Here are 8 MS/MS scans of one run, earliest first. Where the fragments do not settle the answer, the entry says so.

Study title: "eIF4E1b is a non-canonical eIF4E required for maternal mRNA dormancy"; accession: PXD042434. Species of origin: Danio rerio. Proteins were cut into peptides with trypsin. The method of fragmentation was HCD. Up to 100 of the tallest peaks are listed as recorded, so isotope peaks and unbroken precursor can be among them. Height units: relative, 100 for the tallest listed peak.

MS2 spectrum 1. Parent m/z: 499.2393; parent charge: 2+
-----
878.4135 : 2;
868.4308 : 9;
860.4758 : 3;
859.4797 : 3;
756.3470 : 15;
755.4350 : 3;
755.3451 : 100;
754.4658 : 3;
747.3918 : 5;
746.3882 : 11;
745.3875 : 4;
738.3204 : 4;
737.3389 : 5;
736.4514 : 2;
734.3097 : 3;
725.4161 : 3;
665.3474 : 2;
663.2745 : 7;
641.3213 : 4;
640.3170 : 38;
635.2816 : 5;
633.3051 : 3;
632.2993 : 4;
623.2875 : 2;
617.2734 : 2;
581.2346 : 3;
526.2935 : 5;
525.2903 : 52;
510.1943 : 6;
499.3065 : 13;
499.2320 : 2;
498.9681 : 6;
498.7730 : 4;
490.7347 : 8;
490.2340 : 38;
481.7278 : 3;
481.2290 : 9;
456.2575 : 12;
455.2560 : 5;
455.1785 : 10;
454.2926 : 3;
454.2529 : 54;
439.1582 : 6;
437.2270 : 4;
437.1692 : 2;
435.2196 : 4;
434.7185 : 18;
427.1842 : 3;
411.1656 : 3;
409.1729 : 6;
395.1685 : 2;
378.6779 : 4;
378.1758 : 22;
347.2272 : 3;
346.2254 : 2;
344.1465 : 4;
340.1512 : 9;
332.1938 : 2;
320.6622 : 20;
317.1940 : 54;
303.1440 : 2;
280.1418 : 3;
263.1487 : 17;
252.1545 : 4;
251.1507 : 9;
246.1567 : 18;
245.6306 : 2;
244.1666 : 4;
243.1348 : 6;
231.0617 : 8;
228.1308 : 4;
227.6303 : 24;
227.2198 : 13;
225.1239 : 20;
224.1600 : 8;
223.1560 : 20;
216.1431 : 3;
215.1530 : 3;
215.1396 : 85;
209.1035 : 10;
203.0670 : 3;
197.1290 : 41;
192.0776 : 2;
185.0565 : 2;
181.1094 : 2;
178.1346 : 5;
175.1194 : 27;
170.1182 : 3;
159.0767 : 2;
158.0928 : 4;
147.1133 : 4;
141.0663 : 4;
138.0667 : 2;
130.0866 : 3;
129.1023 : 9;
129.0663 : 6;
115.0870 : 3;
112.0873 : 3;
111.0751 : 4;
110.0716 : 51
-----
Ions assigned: y_1 = 175.1194, y_2 = 246.1567, y_3 = 317.1940, y_4 = 454.2529, y_4^2+ = 227.6303, y_5 = 525.2903, y_5^2+ = 263.1487, y_6 = 640.3170, y_6^2+ = 320.6622, y_7 = 755.3451, y_7^2+ = 378.1758, y_8 = 868.4308, y_8^2+ = 434.7185, b_2 = 243.1348, y_1-NH3 = 158.0928, y_4-NH3 = 437.2270, y_6-NH3 = 623.2875, y_7-H2O = 737.3389, y_7-NH3 = 738.3204, b_2-H2O = 225.1239, b_3-H2O = 340.1512, b_4-H2O = 455.1785, b_6-H2O = 663.2745, b_7-H2O = 734.3097, a_2 = 215.1396, p-H2O^2+ = 490.2340, internal AH-CO = 181.1094, internal DD-CO = 203.0670, internal AH = 209.1035, internal DD = 231.0617, internal AHA = 280.1418, internal LDD = 344.1465, internal DAHA = 395.1685, internal DDAH = 439.1582, immonium H = 110.0716, immonium R-NH3 = 112.0873, immonium H iso1 = 111.0751, a_2 iso1 = 216.1431, y_4^2+ iso1 = 228.1308, y_7^2+ iso1 = 378.6779, y_8^2+ iso1 = 435.2196, y_4 iso1 = 455.2560, p-H2O^2+ iso1 = 490.7347, y_5 iso1 = 526.2935, y_6 iso1 = 641.3213, y_7 iso1 = 756.3470
Peptide: ELDDAHAAR
Confidence: firm, 99%
Modified residues: none
Chemical formula: C40H64N14O16
Calculated monoisotopic mass: 996.4625 Da
Mass error: +1.6 ppm
Share of listed intensity explained: 73%

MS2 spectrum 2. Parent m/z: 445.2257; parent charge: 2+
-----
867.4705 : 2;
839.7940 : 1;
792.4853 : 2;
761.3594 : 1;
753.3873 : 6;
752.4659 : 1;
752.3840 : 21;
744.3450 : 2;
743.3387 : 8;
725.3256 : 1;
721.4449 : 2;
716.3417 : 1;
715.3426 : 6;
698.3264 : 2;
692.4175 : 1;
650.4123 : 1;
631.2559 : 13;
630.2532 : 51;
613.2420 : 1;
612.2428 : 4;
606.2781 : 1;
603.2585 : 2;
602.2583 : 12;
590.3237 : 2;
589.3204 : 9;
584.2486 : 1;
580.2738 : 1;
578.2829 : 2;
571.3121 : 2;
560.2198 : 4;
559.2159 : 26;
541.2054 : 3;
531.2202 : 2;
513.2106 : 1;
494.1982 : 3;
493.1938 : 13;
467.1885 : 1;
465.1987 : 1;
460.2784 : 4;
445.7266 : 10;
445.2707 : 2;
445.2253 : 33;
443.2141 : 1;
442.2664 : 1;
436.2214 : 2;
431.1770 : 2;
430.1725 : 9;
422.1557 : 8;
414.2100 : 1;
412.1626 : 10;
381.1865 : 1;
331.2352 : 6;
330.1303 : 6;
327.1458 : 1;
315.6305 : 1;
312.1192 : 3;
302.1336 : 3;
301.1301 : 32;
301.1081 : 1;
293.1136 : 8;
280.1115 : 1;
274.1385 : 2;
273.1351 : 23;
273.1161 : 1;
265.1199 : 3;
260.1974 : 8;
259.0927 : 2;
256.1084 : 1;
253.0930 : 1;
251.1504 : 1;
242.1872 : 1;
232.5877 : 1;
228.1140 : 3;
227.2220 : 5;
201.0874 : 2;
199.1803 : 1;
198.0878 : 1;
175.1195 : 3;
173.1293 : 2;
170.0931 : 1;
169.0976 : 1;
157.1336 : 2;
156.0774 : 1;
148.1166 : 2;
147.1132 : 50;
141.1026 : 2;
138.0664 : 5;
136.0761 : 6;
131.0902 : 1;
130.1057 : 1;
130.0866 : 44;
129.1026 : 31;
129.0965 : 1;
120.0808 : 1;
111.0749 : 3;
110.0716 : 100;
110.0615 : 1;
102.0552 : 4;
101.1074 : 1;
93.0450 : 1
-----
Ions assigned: y_1 = 147.1132, y_2 = 260.1974, y_3 = 331.2352, y_4 = 460.2784, y_5 = 589.3204, y_6 = 752.3840, b_2 = 301.1301, b_3 = 430.1725, b_4 = 559.2159, b_4^2+ = 280.1115, b_5 = 630.2532, b_5^2+ = 315.6305, b_6 = 743.3387, y_1-H2O = 129.1026, y_1-NH3 = 130.0866, y_2-H2O = 242.1872, y_4-H2O = 442.2664, y_5-H2O = 571.3121, b_3-H2O = 412.1626, b_4-H2O = 541.2054, b_5-H2O = 612.2428, b_6-H2O = 725.3256, a_2 = 273.1351, a_4 = 531.2202, a_5 = 602.2583, a_6 = 715.3426, p-H2O^2+ = 436.2214, p^2+ = 445.2253, internal EA = 201.0874, internal EE = 259.0927, internal YE-CO = 265.1199, internal YE = 293.1136, internal EEA-H2O = 312.1192, internal EEA = 330.1303, internal YEE = 422.1557, internal EEAI = 443.2141, internal YEEA = 493.1938, immonium K = 101.1074, immonium E = 102.0552, immonium H = 110.0716, immonium Y = 136.0761, immonium H iso1 = 111.0749, y_1-H2O iso1 = 130.1057, y_1-NH3 iso1 = 131.0902, y_1 iso1 = 148.1166, a_2 iso1 = 274.1385, b_2 iso1 = 302.1336, b_3 iso1 = 431.1770, p^2+ iso1 = 445.7266, internal YEEA iso1 = 494.1982, b_4 iso1 = 560.2198, y_5 iso1 = 590.3237, a_5 iso1 = 603.2585, b_5-H2O iso1 = 613.2420, b_5 iso1 = 631.2559, a_6 iso1 = 716.3417, b_6 iso1 = 744.3450, y_6 iso1 = 753.3873
Peptide: HYEEAIK
Confidence: firm, 99%
Modified residues: none
Chemical formula: C40H60N10O13
Calculated monoisotopic mass: 888.4341 Da
Mass error: +3.0 ppm
Share of listed intensity explained: 90%

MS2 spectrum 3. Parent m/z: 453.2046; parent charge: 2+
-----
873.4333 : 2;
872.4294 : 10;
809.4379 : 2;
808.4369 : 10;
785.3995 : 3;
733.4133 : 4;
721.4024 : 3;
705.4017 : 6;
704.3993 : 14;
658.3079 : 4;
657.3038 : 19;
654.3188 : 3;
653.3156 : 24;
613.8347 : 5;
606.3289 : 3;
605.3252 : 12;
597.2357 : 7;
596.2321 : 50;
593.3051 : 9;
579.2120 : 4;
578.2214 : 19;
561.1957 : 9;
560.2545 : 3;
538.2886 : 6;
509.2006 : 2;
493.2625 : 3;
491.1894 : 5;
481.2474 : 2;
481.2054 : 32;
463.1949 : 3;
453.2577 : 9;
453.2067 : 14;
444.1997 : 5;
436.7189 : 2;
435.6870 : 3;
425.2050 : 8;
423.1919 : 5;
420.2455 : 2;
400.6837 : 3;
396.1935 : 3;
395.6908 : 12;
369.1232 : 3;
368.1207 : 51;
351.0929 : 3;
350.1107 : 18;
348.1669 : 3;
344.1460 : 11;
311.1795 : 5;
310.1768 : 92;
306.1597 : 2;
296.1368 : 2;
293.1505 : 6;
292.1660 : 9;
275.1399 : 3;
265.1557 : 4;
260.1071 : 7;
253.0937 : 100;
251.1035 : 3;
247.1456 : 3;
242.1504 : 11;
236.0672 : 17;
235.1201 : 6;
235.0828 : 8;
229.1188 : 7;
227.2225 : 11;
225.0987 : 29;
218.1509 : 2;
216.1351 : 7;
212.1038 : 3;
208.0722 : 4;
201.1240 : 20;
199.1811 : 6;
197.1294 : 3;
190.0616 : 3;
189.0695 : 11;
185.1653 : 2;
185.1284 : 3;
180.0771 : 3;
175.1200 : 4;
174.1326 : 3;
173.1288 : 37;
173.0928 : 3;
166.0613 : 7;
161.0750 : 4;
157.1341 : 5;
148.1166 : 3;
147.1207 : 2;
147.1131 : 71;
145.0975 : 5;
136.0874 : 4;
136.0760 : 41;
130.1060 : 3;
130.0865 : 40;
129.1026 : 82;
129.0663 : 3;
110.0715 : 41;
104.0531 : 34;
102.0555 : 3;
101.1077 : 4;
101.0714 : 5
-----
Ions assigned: y_1 = 147.1131, y_2 = 310.1768, y_3 = 425.2050, b_4 = 481.2054, b_5 = 596.2321, y_1-H2O = 129.1026, y_1-NH3 = 130.0865, y_2-H2O = 292.1660, y_2-NH3 = 293.1505, b_3-H2O = 348.1669, b_4-H2O = 463.1949, b_5-H2O = 578.2214, a_1 = 102.0555, p-H2O^2+ = 444.1997, p^2+ = 453.2067, immonium K = 101.1077, immonium H = 110.0715, immonium Y = 136.0760, y_1-H2O iso1 = 130.1060, y_1 iso1 = 148.1166, y_2 iso1 = 311.1795, b_5 iso1 = 597.2357
Peptide: EHVDDYK
Confidence: fair, 65%

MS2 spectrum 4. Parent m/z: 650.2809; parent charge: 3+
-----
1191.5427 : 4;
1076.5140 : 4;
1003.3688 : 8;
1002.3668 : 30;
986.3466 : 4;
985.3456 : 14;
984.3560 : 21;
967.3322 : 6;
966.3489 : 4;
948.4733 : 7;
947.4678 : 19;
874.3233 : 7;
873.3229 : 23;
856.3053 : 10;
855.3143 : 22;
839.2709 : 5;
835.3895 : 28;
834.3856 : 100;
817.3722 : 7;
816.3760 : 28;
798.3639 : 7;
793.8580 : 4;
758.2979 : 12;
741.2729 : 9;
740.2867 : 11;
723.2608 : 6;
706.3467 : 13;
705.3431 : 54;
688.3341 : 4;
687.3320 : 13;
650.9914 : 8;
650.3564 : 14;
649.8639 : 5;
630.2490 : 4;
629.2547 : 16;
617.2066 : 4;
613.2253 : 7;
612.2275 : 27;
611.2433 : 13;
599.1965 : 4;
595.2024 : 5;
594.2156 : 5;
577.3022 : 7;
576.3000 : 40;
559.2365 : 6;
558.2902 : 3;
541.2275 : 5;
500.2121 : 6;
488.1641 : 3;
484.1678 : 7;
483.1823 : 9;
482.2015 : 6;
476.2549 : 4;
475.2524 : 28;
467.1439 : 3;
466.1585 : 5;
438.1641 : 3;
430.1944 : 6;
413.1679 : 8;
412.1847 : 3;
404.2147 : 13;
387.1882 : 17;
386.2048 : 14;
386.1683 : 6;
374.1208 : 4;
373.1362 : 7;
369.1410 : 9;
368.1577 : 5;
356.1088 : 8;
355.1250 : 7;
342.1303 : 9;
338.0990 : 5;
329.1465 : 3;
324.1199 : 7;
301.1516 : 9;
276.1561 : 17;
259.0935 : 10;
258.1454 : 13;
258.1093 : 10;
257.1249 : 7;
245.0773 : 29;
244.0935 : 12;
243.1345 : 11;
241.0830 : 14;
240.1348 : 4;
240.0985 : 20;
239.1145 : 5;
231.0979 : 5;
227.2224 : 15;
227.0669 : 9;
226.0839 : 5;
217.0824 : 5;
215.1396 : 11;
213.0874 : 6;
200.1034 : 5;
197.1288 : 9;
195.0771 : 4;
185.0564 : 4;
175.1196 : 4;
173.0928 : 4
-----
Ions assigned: y_2 = 276.1561, y_3 = 404.2147, y_4 = 475.2524, y_5 = 576.3000, y_6 = 705.3431, y_7 = 834.3856, y_8 = 947.4678, y_9 = 1076.5140, y_10 = 1191.5427, b_2 = 257.1249, b_3 = 386.1683, b_4 = 500.2121, b_5 = 629.2547, b_6 = 758.2979, b_7 = 873.3229, b_8 = 1002.3668, y_2-H2O = 258.1454, y_3-H2O = 386.2048, y_3-NH3 = 387.1882, y_5-H2O = 558.2902, y_6-H2O = 687.3320, y_7-H2O = 816.3760, b_2-H2O = 239.1145, b_2-NH3 = 240.0985, b_3-H2O = 368.1577, b_3-NH3 = 369.1410, b_4-H2O = 482.2015, b_4-NH3 = 483.1823, b_5-H2O = 611.2433, b_5-NH3 = 612.2275, b_6-H2O = 740.2867, b_6-NH3 = 741.2729, b_7-H2O = 855.3143, b_7-NH3 = 856.3053, b_8-H2O = 984.3560, b_8-NH3 = 985.3456, internal TA = 173.0928, internal AQ = 200.1034, internal ET-H2O = 213.0874, internal EI-CO = 215.1396, internal ED-CO = 217.0824, internal EN-H2O = 226.0839, internal ED-H2O = 227.0669, internal ET = 231.0979, internal EE-H2O = 241.0830, internal EI = 243.1345, internal EN = 244.0935, internal ED = 245.0773, internal QE = 258.1093, internal EE = 259.0935, internal TAQ = 301.1516, internal AQE = 329.1465, internal ENE-H2O = 355.1250, internal EED-H2O = 356.1088, internal ENE = 373.1362, internal EED = 374.1208, internal ETAQ = 430.1944, internal NEED = 488.1641, y_4 iso1 = 476.2549, y_5 iso1 = 577.3022, b_5-NH3 iso1 = 613.2253, y_6-H2O iso1 = 688.3341, y_6 iso1 = 706.3467, y_7-H2O iso1 = 817.3722, y_7 iso1 = 835.3895, b_7 iso1 = 874.3233, y_8 iso1 = 948.4733, b_8-NH3 iso1 = 986.3466, b_8 iso1 = 1003.3688
Peptide: QQENEEDEIEETAQEK
Confidence: firm, 99%
Modified residues: none
Chemical formula: C77H121N21O38
Calculated monoisotopic mass: 1947.8181 Da
Mass error: +1.4 ppm
Share of listed intensity explained: 84%

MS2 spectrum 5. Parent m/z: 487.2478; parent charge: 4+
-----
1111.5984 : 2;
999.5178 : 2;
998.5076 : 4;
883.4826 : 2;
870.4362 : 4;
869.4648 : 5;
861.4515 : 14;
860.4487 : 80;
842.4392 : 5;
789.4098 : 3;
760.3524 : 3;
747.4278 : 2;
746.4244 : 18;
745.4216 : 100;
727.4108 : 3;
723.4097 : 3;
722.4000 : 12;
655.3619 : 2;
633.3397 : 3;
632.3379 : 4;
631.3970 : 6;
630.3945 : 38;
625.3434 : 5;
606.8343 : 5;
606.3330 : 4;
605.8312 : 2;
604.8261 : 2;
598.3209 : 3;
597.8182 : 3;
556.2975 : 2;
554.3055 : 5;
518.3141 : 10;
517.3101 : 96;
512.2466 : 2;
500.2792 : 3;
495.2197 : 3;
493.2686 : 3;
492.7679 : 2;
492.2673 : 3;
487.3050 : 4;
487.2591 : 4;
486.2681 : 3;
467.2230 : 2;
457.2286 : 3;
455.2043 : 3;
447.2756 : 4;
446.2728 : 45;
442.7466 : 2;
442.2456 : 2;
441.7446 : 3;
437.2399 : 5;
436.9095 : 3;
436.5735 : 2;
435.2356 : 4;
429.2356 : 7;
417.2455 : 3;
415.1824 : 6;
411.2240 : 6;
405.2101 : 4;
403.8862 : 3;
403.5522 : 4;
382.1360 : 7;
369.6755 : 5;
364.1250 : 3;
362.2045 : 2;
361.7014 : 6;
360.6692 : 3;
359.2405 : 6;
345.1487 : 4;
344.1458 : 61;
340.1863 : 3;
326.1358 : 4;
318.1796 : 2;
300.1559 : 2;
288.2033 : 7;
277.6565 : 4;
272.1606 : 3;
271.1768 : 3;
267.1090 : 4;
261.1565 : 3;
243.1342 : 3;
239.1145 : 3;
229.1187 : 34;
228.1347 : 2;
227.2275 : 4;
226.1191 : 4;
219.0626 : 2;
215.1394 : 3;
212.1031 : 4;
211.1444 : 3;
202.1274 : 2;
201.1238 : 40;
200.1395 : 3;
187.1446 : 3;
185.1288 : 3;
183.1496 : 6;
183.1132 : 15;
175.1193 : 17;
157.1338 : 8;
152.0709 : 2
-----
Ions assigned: y_1 = 175.1193, y_2 = 288.2033, y_3 = 417.2455, y_4 = 554.3055, y_4^2+ = 277.6565, y_5 = 625.3434, y_6 = 722.4000, y_6^2+ = 361.7014, y_7 = 869.4648, y_7^2+ = 435.2356, y_8 = 998.5076, y_9 = 1111.5984, y_9^2+ = 556.2975, y_10^2+ = 604.8261, y_10^3+ = 403.5522, b_2 = 267.1090, b_3 = 382.1360, b_4 = 495.2197, b_6^2+ = 369.6755, y_2-NH3 = 271.1768, b_3-H2O = 364.1250, b_6-H2O^2+ = 360.6692, a_2 = 239.1145, a_4 = 467.2230, y_6^2+ iso1 = 362.2045, y_10^3+ iso1 = 403.8862, y_6 iso1 = 723.4097, y_8 iso1 = 999.5178
Peptide: HEDLKDPLEFPAHELR
Confidence: good, 90%
Modified residues: none
Chemical formula: C87H132N24O27
Calculated monoisotopic mass: 1944.9694 Da
Mass error: -3.7 ppm
Share of listed intensity explained: 14%
Probable second peptide in the scan: LDDLASAIR [z=2] - b_2 = 229.1187, b_3 = 344.1458, y_3 = 359.2405, y_4 = 446.2728, b_4 = 457.2286, y_5 = 517.3101, y_6 = 630.3945, y_7 = 745.4216, y_8 = 860.4487

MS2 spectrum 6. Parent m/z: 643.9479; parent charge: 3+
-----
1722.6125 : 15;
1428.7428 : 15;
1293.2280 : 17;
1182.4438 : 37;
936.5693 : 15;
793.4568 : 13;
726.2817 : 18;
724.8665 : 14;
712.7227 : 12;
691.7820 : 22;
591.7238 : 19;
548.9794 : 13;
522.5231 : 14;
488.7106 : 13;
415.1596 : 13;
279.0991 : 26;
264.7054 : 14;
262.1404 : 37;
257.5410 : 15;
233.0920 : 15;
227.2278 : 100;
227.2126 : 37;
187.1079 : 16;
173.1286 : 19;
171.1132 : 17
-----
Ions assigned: y_2 = 262.1404, y_6 = 726.2817, y_10 = 1182.4438, y_10^2+ = 591.7238, y_12^2+ = 691.7820, b_2 = 171.1132
Peptide: GLYDVTVGC[+45.9877]HLSC[+45.9877]LDDK
Confidence: good, 90%

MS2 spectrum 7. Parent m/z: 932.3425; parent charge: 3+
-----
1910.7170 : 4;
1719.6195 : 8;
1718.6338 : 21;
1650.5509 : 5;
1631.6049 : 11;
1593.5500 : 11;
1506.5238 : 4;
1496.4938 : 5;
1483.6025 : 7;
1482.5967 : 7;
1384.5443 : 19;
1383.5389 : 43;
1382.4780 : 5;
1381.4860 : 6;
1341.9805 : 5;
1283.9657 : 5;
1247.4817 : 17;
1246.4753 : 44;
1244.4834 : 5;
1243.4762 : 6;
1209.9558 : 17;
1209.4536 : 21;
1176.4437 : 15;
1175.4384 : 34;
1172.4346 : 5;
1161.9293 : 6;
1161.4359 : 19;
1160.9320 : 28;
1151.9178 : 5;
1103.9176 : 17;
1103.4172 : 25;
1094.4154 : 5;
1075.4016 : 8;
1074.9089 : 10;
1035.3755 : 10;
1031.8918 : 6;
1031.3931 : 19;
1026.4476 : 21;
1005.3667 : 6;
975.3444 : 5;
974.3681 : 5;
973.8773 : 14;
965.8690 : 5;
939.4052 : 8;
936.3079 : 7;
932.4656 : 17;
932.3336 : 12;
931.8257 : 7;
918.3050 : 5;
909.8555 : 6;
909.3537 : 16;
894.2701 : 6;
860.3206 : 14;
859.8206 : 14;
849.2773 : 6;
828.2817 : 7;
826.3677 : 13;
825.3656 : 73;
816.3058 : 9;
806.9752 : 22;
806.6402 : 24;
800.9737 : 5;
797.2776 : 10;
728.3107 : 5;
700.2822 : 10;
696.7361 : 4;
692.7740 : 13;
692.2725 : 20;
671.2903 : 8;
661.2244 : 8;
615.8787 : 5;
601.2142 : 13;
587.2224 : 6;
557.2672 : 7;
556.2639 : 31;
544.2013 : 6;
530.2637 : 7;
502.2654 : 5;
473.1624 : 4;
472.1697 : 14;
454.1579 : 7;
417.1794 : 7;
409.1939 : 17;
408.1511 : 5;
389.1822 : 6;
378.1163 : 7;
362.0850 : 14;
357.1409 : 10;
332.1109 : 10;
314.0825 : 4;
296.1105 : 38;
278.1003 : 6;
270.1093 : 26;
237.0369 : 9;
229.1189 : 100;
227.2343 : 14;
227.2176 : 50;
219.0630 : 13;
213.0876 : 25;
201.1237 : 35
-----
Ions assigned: y_2 = 296.1105, y_3 = 409.1939, y_4 = 556.2639, y_5 = 671.2903, y_6 = 728.3107, y_7 = 825.3656, y_8 = 939.4052, y_9 = 1026.4476, y_10 = 1175.4384, y_11 = 1246.4753, y_12 = 1383.5389, y_12^2+ = 692.2725, y_13 = 1482.5967, y_14 = 1631.6049, y_14^2+ = 816.3058, y_15 = 1718.6338, y_15^2+ = 859.8206, y_16^2+ = 909.3537, y_17^2+ = 973.8773, y_18^2+ = 1031.3931, y_19^2+ = 1074.9089, y_20^2+ = 1103.4172, y_21^2+ = 1160.9320, y_22^2+ = 1209.4536, y_22^3+ = 806.6402, y_23^2+ = 1283.9657, b_2 = 229.1189, b_3 = 378.1163, b_8 = 849.2773, y_2-H2O = 278.1003, y_20-H2O^2+ = 1094.4154, y_21-H2O^2+ = 1151.9178, a_2 = 201.1237, internal PD = 213.0876, internal SC[+45.9877] = 237.0369, internal PDG = 270.1093, internal SDE = 332.1109, internal PDGS = 357.1409, internal DC[+45.9877]P = 362.0850, internal PGDF = 417.1794, internal PDGSD = 472.1697, internal SC[+45.9877]VH = 473.1624, internal PGDFL = 530.2637, internal PDGSDE = 601.2142, y_4 iso1 = 557.2672, y_12^2+ iso1 = 692.7740, y_22^3+ iso1 = 806.9752, y_7 iso1 = 826.3677, y_15^2+ iso1 = 860.3206, y_16^2+ iso1 = 909.8555, y_18^2+ iso1 = 1031.8918, y_19^2+ iso1 = 1075.4016, y_20^2+ iso1 = 1103.9176, y_21^2+ iso1 = 1161.4359, y_21^2+ iso2 = 1161.9293, y_10 iso1 = 1176.4437, y_22^2+ iso1 = 1209.9558, y_11 iso1 = 1247.4817, y_12 iso1 = 1384.5443, y_13 iso1 = 1483.6025
Peptide: LDC[+45.9877]PDGSDEVSC[+45.9877]VHAC[+45.9877]SNPGDFLC[+45.9877]K
Confidence: good, 90%

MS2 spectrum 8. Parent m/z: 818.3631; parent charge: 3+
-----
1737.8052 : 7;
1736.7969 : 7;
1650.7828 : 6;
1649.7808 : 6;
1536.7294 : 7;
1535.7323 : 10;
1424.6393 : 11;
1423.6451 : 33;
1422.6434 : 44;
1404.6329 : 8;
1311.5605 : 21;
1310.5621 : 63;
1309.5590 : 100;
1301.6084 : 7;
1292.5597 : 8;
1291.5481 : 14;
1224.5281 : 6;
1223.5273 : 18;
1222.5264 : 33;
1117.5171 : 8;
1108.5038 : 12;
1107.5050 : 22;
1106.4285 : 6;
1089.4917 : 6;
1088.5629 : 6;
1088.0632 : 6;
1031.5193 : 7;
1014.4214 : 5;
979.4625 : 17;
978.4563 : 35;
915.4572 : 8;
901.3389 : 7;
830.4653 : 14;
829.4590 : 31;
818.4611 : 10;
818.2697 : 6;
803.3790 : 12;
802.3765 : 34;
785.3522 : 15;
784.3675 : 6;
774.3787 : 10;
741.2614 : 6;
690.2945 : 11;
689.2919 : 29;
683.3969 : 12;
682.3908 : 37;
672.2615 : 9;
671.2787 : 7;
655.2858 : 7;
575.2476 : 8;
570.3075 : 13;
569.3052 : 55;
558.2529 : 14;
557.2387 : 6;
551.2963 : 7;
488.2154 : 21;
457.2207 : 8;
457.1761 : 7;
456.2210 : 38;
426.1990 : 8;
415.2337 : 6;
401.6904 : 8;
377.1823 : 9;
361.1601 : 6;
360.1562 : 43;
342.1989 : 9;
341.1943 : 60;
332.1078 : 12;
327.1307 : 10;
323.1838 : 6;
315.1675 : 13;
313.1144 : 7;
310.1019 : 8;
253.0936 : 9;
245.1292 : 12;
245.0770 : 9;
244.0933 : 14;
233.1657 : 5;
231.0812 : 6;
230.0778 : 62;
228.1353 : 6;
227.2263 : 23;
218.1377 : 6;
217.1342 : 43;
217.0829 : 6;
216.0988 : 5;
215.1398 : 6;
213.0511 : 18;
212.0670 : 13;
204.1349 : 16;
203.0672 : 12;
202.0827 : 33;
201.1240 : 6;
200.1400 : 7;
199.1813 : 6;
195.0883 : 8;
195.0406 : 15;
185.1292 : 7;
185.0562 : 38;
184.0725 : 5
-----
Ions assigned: y_2 = 204.1349, y_3 = 341.1943, y_4 = 456.2210, y_5 = 569.3052, y_6 = 682.3908, y_7 = 829.4590, y_7^2+ = 415.2337, y_8 = 978.4563, y_9 = 1107.5050, y_10 = 1222.5264, y_11 = 1309.5590, y_11^2+ = 655.2858, y_12 = 1422.6434, y_13 = 1535.7323, y_14 = 1649.7808, y_15 = 1736.7969, b_2 = 230.0778, b_3 = 327.1307, y_3-H2O = 323.1838, y_5-H2O = 551.2963, y_9-H2O = 1089.4917, y_11-H2O = 1291.5481, y_12-H2O = 1404.6329, b_2-H2O = 212.0670, b_2-NH3 = 213.0511, b_3-NH3 = 310.1019, b_4-NH3 = 457.1761, b_8-NH3 = 901.3389, b_9-NH3 = 1014.4214, a_2 = 202.0827, internal SD-H2O = 185.0562, internal HG = 195.0883, internal NL-CO = 200.1400, internal LS = 201.1240, internal SD = 203.0672, internal QS = 216.0988, internal DE-CO = 217.0829, internal PF-CO = 217.1342, internal NL = 228.1353, internal DQ = 244.0933, internal DE = 245.0770, internal PF = 245.1292, internal DH = 253.0936, internal SNL = 315.1675, internal SDE = 332.1078, internal PFD = 360.1562, internal PFDQ = 488.2154, internal PFDQS = 575.2476, internal PFDQSN = 689.2919, internal PF-CO iso1 = 218.1377, b_2 iso1 = 231.0812, y_3 iso1 = 342.1989, internal PFD iso1 = 361.1601, y_4 iso1 = 457.2207, y_5 iso1 = 570.3075, y_6 iso1 = 683.3969, internal PFDQSN iso1 = 690.2945, y_7 iso1 = 830.4653, y_8 iso1 = 979.4625, y_9 iso1 = 1108.5038, y_10 iso1 = 1223.5273, y_10 iso2 = 1224.5281, y_11-H2O iso1 = 1292.5597, y_11 iso1 = 1310.5621, y_11 iso2 = 1311.5605, y_12 iso1 = 1423.6451, y_12 iso2 = 1424.6393, y_13 iso1 = 1536.7294, y_14 iso1 = 1650.7828, y_15 iso1 = 1737.8052
Peptide: DNPFDQSNLLSDEC[+45.9877]FILDHGK
Confidence: good, 90%